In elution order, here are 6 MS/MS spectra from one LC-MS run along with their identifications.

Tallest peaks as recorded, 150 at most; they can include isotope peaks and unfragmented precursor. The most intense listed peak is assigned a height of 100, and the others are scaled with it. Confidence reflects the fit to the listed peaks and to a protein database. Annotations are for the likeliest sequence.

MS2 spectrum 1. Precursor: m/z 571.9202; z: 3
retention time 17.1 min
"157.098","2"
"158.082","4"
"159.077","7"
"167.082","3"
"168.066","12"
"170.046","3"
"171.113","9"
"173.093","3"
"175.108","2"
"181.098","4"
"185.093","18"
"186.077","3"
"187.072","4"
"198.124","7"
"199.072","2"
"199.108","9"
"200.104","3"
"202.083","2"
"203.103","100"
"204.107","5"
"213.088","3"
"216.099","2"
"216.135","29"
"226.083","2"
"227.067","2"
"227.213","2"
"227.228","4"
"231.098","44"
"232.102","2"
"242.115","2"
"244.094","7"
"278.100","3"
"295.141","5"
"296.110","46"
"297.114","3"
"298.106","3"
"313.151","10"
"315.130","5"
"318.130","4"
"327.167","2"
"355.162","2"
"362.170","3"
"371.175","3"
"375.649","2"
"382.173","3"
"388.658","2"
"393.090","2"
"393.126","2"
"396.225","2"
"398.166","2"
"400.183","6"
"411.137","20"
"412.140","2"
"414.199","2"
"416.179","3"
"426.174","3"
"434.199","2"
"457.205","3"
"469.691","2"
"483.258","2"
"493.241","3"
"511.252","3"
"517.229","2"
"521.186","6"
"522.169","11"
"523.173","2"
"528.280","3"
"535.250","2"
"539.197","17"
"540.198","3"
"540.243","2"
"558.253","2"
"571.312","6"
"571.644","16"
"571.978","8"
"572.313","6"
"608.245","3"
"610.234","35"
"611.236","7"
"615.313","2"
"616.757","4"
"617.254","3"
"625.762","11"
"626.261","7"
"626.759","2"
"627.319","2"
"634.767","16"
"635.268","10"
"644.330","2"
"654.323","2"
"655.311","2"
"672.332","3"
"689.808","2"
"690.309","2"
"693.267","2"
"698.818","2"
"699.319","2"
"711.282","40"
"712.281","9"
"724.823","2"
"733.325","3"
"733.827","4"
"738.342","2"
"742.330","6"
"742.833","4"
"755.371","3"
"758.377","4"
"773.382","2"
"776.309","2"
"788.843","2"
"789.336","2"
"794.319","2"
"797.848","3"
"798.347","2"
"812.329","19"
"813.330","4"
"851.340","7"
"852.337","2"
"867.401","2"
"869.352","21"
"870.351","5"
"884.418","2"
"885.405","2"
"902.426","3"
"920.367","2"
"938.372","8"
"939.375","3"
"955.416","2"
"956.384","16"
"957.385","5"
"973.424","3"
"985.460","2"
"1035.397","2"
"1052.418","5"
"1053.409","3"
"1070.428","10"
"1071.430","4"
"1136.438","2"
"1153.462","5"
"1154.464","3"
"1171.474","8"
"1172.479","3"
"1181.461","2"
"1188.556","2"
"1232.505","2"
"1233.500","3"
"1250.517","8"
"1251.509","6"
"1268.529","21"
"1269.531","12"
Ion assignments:
| m/z | ion |
|---|---|
| 296.110 | y2 |
| 411.137 | y3 |
| 539.197 | y4 |
| 610.234 | y5 |
| 711.282 | y6 |
| 812.329 | y7 |
| 869.352 | y8 |
| 956.384 | y9 |
| 1070.428 | y10 |
| 1171.474 | y11 |
| 1268.529 | y12 |
| 634.767 | y12²⁺ |
| 698.818 | y13²⁺ |
| 742.330 | y14²⁺ |
| 231.098 | b2 |
| 318.130 | b3 |
| 644.330 | b6 |
| 758.377 | b7 |
| 902.426 | b9 |
| 278.100 | y2-H2O |
| 393.126 | y3-H2O |
| 521.186 | y4-H2O |
| 522.169 | y4-NH3 |
| 693.267 | y6-H2O |
| 794.319 | y7-H2O |
| 851.340 | y8-H2O |
| 426.174 | y8-H2O²⁺ |
| 938.372 | y9-H2O |
| 469.691 | y9-H2O²⁺ |
| 1052.418 | y10-H2O |
| 1153.462 | y11-H2O |
| 1250.517 | y12-H2O |
| 625.762 | y12-H2O²⁺ |
| 689.808 | y13-H2O²⁺ |
| 690.309 | y13-NH3²⁺ |
| 733.325 | y14-H2O²⁺ |
| 797.848 | y15-H2O²⁺ |
| 213.088 | b2-H2O |
| 371.175 | b7-NH3²⁺ |
| 414.199 | b8-H2O²⁺ |
| 884.418 | b9-H2O |
| 885.405 | b9-NH3 |
| 985.460 | b10-H2O |
| 203.103 | a2 |
| 159.077 | internal-GT |
| 171.113 | internal-PT-CO |
| 173.093 | internal-TA |
| 181.098 | internal-PT-H2O |
| 198.124 | internal-SK-H2O |
| 199.108 | internal-PT |
| 200.104 | internal-AQ |
| 202.083 | internal-NS |
| 216.099 | internal-TN |
| 216.135 | internal-SK |
| 244.094 | internal-QD |
| 295.141 | internal-PTN-H2O |
| 313.151 | internal-PTN |
| 315.130 | internal-AQD |
| 393.090 | internal-QDC[+45.9877] |
| 400.183 | internal-PTNS |
| 416.179 | internal-TAQD |
| 457.205 | internal-PTNSG |
| 558.253 | internal-PTNSGT |
| 204.107 | a2 M+1 |
| 232.102 | b2 M+1 |
| 297.114 | y2 M+1 |
| 412.140 | y3 M+1 |
| 523.173 | y4-NH3 M+1 |
| 540.198 | y4 M+1 |
| 611.236 | y5 M+1 |
| 626.261 | y12-H2O²⁺ M+1 |
| 626.759 | y12-H2O²⁺ M+2 |
| 635.268 | y12²⁺ M+1 |
| 699.319 | y13²⁺ M+1 |
| 712.281 | y6 M+1 |
| 733.827 | y14-H2O²⁺ M+1 |
| 742.833 | y14²⁺ M+1 |
| 798.347 | y15-H2O²⁺ M+1 |
| 813.330 | y7 M+1 |
| 852.337 | y8-H2O M+1 |
| 870.351 | y8 M+1 |
| 939.375 | y9-H2O M+1 |
| 957.385 | y9 M+1 |
| 1071.430 | y10 M+1 |
| 1154.464 | y11-H2O M+1 |
| 1172.479 | y11 M+1 |
| 1269.531 | y12 M+1 |
Top candidate: TESKPTNSGTTAQDC[+45.9877]K 0.90
Source protein: Double-stranded RNA-binding protein Staufen homolog 2 (stau2, Q7ZW47)

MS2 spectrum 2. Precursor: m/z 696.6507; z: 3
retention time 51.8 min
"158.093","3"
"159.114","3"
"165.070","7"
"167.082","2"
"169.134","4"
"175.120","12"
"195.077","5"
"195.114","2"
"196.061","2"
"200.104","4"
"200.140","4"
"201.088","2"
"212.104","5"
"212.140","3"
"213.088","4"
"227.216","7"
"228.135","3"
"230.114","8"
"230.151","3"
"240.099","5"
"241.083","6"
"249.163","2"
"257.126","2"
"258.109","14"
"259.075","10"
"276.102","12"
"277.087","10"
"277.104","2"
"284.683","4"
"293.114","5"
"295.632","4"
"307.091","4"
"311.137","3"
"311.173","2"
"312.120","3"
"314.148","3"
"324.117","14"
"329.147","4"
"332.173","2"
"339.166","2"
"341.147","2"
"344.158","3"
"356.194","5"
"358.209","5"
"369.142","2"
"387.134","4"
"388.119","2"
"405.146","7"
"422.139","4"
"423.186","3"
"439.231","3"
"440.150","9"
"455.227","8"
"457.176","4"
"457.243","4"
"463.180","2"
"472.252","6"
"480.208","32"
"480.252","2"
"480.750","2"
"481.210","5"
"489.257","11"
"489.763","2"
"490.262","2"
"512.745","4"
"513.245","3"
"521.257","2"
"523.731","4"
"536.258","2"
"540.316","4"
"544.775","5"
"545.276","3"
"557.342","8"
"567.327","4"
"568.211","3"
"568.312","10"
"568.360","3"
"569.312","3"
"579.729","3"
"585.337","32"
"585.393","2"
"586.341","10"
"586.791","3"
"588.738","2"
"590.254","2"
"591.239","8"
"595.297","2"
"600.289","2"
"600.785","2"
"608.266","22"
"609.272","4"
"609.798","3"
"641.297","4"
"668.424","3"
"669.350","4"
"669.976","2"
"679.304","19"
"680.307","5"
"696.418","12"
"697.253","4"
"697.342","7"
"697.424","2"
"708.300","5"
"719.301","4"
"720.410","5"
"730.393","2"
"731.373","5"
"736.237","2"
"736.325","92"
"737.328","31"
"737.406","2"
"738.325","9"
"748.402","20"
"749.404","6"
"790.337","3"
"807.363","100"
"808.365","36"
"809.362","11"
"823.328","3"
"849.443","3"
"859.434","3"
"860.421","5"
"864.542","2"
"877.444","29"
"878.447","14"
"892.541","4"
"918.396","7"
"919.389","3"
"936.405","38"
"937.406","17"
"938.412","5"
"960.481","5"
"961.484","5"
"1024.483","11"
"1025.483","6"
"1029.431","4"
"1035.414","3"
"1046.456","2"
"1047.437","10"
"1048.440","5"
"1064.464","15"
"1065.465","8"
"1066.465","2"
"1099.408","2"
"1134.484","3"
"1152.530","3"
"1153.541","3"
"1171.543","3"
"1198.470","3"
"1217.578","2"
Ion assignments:
| m/z | ion |
|---|---|
| 175.120 | y1 |
| 324.117 | y2 |
| 423.186 | y3 |
| 480.208 | y4 |
| 608.266 | y5 |
| 679.304 | y6 |
| 736.325 | y7 |
| 807.363 | y8 |
| 936.405 | y9 |
| 1064.464 | y10 |
| 230.151 | b2 |
| 358.209 | b3 |
| 472.252 | b4 |
| 585.337 | b5 |
| 748.402 | b6 |
| 877.444 | b7 |
| 1024.483 | b8 |
| 512.745 | b8²⁺ |
| 1152.530 | b9 |
| 641.297 | b10²⁺ |
| 158.093 | y1-NH3 |
| 307.091 | y2-NH3 |
| 463.180 | y4-NH3 |
| 591.239 | y5-NH3 |
| 719.301 | y7-NH3 |
| 790.337 | y8-NH3 |
| 918.396 | y9-H2O |
| 1046.456 | y10-H2O |
| 1047.437 | y10-NH3 |
| 523.731 | y10-H2O²⁺ |
| 212.140 | b2-H2O |
| 455.227 | b4-NH3 |
| 567.327 | b5-H2O |
| 568.312 | b5-NH3 |
| 730.393 | b6-H2O |
| 731.373 | b6-NH3 |
| 859.434 | b7-H2O |
| 860.421 | b7-NH3 |
| 960.481 | b8-CH4SO |
| 1217.578 | b10-CH4SO |
| 557.342 | a5 |
| 720.410 | a6 |
| 200.104 | internal-AQ |
| 200.140 | internal-NI-CO |
| 201.088 | internal-EA |
| 212.104 | internal-TQ-H2O |
| 228.135 | internal-NI |
| 230.114 | internal-TQ |
| 240.099 | internal-QE-H2O |
| 257.126 | internal-GAQ |
| 258.109 | internal-QE |
| 259.075 | internal-EM[+15.9949]-H2O |
| 276.102 | internal-M[+15.9949]Q |
| 277.087 | internal-EM[+15.9949] |
| 293.114 | internal-YE |
| 311.137 | internal-QEA-H2O |
| 314.148 | internal-GAQG |
| 329.147 | internal-QEA |
| 344.158 | internal-TQN |
| 356.194 | internal-QNI |
| 387.134 | internal-EM[+15.9949]Q-H2O |
| 405.146 | internal-EM[+15.9949]Q |
| 422.139 | internal-YEM[+15.9949]-H2O |
| 440.150 | internal-YEM[+15.9949] |
| 457.243 | internal-TQNI |
| 568.211 | internal-YEM[+15.9949]Q |
| 277.104 | internal-M[+15.9949]Q M+1 |
| 481.210 | y4 M+1 |
| 513.245 | b8²⁺ M+1 |
| 569.312 | b5-NH3 M+1 |
| 586.341 | b5 M+1 |
| 609.272 | y5 M+1 |
| 680.307 | y6 M+1 |
| 737.328 | y7 M+1 |
| 738.325 | y7 M+2 |
| 749.404 | b6 M+1 |
| 808.365 | y8 M+1 |
| 809.362 | y8 M+2 |
| 878.447 | b7 M+1 |
| 937.406 | y9 M+1 |
| 938.412 | y9 M+2 |
| 961.484 | b8-CH4SO M+1 |
| 1025.483 | b8 M+1 |
| 1048.440 | y10-NH3 M+1 |
| 1065.465 | y10 M+1 |
| 1066.465 | y10 M+2 |
| 1153.541 | b9 M+1 |
Top candidate: KTQNIYEM[+15.9949]QEAGAQGVC[+45.9877]R 0.90

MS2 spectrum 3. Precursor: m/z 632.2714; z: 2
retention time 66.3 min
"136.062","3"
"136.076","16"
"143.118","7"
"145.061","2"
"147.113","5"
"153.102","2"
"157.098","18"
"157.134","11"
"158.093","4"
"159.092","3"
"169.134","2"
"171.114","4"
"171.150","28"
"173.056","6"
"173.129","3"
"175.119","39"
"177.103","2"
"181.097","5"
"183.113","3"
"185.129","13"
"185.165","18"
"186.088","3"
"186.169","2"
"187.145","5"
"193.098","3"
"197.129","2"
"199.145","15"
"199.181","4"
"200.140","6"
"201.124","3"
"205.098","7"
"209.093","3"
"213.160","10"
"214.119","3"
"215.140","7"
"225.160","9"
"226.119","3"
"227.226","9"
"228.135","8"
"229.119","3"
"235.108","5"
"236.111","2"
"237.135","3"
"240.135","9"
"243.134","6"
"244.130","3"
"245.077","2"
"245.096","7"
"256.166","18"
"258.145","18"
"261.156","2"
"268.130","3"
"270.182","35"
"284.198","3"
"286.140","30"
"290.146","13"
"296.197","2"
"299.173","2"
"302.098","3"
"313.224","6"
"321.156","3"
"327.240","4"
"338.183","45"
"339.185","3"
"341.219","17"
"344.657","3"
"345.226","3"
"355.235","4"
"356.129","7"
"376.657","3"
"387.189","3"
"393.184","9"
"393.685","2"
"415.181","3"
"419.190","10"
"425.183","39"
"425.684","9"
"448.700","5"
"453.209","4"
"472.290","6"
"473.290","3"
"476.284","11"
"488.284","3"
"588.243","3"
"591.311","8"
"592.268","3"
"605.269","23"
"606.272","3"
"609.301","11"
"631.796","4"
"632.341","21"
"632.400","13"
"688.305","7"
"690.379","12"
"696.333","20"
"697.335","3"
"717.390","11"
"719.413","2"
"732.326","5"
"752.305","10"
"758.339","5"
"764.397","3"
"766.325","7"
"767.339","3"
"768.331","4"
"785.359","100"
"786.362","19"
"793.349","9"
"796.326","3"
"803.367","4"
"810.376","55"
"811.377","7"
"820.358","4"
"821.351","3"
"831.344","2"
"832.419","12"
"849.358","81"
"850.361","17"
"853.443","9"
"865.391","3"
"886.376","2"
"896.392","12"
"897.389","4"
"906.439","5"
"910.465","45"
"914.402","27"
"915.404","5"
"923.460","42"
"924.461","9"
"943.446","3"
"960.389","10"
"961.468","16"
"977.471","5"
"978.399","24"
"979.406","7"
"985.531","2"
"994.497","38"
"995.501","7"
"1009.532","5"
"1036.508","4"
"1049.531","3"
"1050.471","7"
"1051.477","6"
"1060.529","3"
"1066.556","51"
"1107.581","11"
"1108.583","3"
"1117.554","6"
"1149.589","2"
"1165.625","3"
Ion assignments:
| m/z | ion |
|---|---|
| 175.119 | y1 |
| 290.146 | y2 |
| 419.190 | y3 |
| 605.269 | y4 |
| 752.305 | y5 |
| 376.657 | y5²⁺ |
| 849.358 | y6 |
| 425.183 | y6²⁺ |
| 978.399 | y7 |
| 173.056 | b2 |
| 286.140 | b3 |
| 415.181 | b4 |
| 158.093 | y1-NH3 |
| 588.243 | y4-NH3 |
| 688.305 | y5-CH4SO |
| 344.657 | y5-CH4SO²⁺ |
| 785.359 | y6-CH4SO |
| 831.344 | y6-H2O |
| 393.184 | y6-CH4SO²⁺ |
| 914.402 | y7-CH4SO |
| 960.389 | y7-H2O |
| 268.130 | b3-H2O |
| 145.061 | a2 |
| 258.145 | a3 |
| 387.189 | a4 |
| 159.092 | imm(W) |
| 393.685 | y6-CH4SO²⁺ M+1 |
| 425.684 | y6²⁺ M+1 |
| 606.272 | y4 M+1 |
| 786.362 | y6-CH4SO M+1 |
| 850.361 | y6 M+1 |
| 915.404 | y7-CH4SO M+1 |
| 979.406 | y7 M+1 |
Top candidate: DGIEPM(ox)WEDR 0.99
PTMs: oxidation on M6
Molecular formula: C53H78N14O20S
Bond coverage: 8 of 9
Source protein: Eukaryotic translation initiation factor 4E-1B (eif4e1b, Q9PW28)
Stretches of unproven order: D1-G2

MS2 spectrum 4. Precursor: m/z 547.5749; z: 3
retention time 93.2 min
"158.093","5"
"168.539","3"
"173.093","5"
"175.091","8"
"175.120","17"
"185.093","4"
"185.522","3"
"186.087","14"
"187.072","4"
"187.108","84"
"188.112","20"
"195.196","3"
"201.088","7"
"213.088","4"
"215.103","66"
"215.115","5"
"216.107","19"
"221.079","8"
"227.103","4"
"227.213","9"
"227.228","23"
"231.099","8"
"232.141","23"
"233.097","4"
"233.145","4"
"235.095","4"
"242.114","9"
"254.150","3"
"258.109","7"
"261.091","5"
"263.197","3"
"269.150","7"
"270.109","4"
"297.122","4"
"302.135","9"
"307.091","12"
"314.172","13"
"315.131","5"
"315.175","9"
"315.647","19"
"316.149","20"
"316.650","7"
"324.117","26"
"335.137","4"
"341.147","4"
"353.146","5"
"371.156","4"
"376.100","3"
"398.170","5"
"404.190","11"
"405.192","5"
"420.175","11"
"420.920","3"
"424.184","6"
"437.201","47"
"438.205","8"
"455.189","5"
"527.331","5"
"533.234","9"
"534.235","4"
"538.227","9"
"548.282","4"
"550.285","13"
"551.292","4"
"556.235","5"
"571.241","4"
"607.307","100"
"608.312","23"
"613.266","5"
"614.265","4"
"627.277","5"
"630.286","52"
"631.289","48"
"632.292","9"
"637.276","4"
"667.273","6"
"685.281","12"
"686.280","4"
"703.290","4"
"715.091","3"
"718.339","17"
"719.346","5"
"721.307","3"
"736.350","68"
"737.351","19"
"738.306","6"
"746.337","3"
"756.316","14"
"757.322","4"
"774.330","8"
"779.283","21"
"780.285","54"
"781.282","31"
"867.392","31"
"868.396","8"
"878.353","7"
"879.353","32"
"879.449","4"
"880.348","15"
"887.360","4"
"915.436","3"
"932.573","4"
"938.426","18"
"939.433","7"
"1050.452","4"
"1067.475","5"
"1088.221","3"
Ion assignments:
| m/z | ion |
|---|---|
| 175.120 | y1 |
| 324.117 | y2 |
| 437.201 | y3 |
| 550.285 | y4 |
| 607.307 | y5 |
| 736.350 | y6 |
| 867.392 | y7 |
| 938.426 | y8 |
| 1067.475 | y9 |
| 186.087 | b3 |
| 315.131 | b4 |
| 703.290 | b8 |
| 774.330 | b9 |
| 307.091 | y2-NH3 |
| 420.175 | y3-NH3 |
| 718.339 | y6-H2O |
| 1050.452 | y9-NH3 |
| 297.122 | b4-H2O |
| 455.189 | b6-H2O |
| 556.235 | b7-H2O |
| 685.281 | b8-H2O |
| 756.316 | b9-H2O |
| 887.360 | b10-H2O |
| 158.093 | a3 |
| 746.337 | a9 |
| 173.093 | internal-AE-CO |
| 187.072 | internal-EG |
| 201.088 | internal-AE |
| 213.088 | internal-TE-H2O |
| 231.099 | internal-TE |
| 233.097 | internal-ME-CO |
| 258.109 | internal-GAE |
| 261.091 | internal-ME |
| 302.135 | internal-TEA |
| 438.205 | y3 M+1 |
| 551.292 | y4 M+1 |
| 608.312 | y5 M+1 |
| 686.280 | b8-H2O M+1 |
| 719.346 | y6-H2O M+1 |
| 737.351 | y6 M+1 |
| 757.322 | b9-H2O M+1 |
| 868.396 | y7 M+1 |
| 939.433 | y8 M+1 |
Top candidate: GGAEGTTEAMEGILC[+45.9877]R 0.90
Source protein: Spectrin beta chain (sptbn2, A0AB32TRJ9)

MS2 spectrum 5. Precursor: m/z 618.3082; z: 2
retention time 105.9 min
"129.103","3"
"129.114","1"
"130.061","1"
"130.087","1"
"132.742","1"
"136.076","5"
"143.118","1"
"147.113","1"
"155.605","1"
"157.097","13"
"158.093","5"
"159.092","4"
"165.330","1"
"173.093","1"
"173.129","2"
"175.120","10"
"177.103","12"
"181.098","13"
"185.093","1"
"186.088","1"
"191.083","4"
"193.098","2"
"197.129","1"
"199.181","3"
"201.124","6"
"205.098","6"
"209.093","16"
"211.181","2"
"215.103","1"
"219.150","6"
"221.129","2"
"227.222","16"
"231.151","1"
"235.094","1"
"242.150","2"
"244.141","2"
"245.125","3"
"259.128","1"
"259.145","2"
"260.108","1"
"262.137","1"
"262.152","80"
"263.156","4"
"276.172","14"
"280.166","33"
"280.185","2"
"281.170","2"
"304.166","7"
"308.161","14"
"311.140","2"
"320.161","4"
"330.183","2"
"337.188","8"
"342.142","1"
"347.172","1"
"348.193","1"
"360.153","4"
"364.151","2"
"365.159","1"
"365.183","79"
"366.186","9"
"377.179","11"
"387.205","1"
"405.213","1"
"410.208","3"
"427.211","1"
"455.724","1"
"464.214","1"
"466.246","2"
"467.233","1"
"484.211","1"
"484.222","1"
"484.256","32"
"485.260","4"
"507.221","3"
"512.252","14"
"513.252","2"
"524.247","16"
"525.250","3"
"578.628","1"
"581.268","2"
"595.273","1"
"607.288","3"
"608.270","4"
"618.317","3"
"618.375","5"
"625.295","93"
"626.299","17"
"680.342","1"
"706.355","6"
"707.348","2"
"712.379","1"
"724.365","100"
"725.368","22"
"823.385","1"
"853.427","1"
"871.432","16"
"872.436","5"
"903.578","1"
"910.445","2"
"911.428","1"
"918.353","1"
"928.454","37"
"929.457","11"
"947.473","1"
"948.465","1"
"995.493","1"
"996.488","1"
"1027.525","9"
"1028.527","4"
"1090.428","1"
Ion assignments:
| m/z | ion |
|---|---|
| 175.120 | y1 |
| 262.152 | y2 |
| 377.179 | y3 |
| 524.247 | y4 |
| 625.295 | y5 |
| 724.365 | y6 |
| 871.432 | y7 |
| 928.454 | y8 |
| 1027.525 | y9 |
| 209.093 | b2 |
| 308.161 | b3 |
| 365.183 | b4 |
| 512.252 | b5 |
| 158.093 | y1-NH3 |
| 244.141 | y2-H2O |
| 245.125 | y2-NH3 |
| 360.153 | y3-NH3 |
| 507.221 | y4-NH3 |
| 607.288 | y5-H2O |
| 608.270 | y5-NH3 |
| 706.355 | y6-H2O |
| 853.427 | y7-H2O |
| 427.211 | y7-H2O²⁺ |
| 910.445 | y8-H2O |
| 911.428 | y8-NH3 |
| 455.724 | y8-H2O²⁺ |
| 191.083 | b2-H2O |
| 347.172 | b4-H2O |
| 181.098 | a2 |
| 280.166 | a3 |
| 337.188 | a4 |
| 484.256 | a5 |
| 129.103 | internal-VG-CO |
| 157.097 | internal-VG |
| 173.129 | internal-VT-CO |
| 177.103 | internal-GF-CO |
| 197.129 | internal-PV |
| 201.124 | internal-VT |
| 205.098 | internal-GF |
| 304.166 | internal-VGF |
| 330.183 | internal-FVT-H2O |
| 348.193 | internal-FVT |
| 364.151 | internal-TFD |
| 405.213 | internal-GFVT |
| 129.114 | imm(R) |
| 263.156 | y2 M+1 |
| 281.170 | a3 M+1 |
| 366.186 | b4 M+1 |
| 485.260 | a5 M+1 |
| 513.252 | b5 M+1 |
| 525.250 | y4 M+1 |
| 626.299 | y5 M+1 |
| 725.368 | y6 M+1 |
| 872.436 | y7 M+1 |
| 929.457 | y8 M+1 |
| 1028.527 | y9 M+1 |
Top candidate: (pyro)-QPVGFVTFDSR 0.99
PTMs: cyclisation to pyroglutamate on the N-terminus
Molecular formula: C57H82N14O17
Bond coverage: 9 of 10
Stretches of unproven order: Q1-P2

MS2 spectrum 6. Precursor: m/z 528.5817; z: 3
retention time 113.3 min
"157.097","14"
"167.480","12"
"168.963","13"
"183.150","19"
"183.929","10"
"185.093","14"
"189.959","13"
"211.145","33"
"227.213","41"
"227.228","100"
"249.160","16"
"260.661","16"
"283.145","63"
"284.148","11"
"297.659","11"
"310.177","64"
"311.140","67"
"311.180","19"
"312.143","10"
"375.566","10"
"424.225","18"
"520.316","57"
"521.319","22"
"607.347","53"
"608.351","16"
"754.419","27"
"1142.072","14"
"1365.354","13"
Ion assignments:
| m/z | ion |
|---|---|
| 310.177 | y2 |
| 520.316 | y4 |
| 260.661 | y4²⁺ |
| 607.347 | y5 |
| 754.419 | y6 |
| 311.140 | b2 |
| 424.225 | b3 |
| 283.145 | a2 |
| 157.097 | internal-SP-CO |
| 183.150 | internal-PI-CO |
| 185.093 | internal-SP |
| 211.145 | internal-PI |
| 284.148 | a2 M+1 |
| 311.180 | y2 M+1 |
| 312.143 | b2 M+1 |
| 521.319 | y4 M+1 |
| 608.351 | y5 M+1 |
Top candidate: FYLC[+45.9877]QEFSPIYK 0.90
Source protein: Uncharacterized protein isoform X1 (LOC137496707, A0AB32U0K1)

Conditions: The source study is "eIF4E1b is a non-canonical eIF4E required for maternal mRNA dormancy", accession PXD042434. Taxon: Danio rerio. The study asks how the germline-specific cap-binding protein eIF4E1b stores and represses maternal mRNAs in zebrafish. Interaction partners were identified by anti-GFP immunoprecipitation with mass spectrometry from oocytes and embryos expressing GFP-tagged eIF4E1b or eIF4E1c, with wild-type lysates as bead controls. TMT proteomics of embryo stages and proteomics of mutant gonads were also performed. The proteins underwent trypsin digestion. Precursors were fragmented using HCD.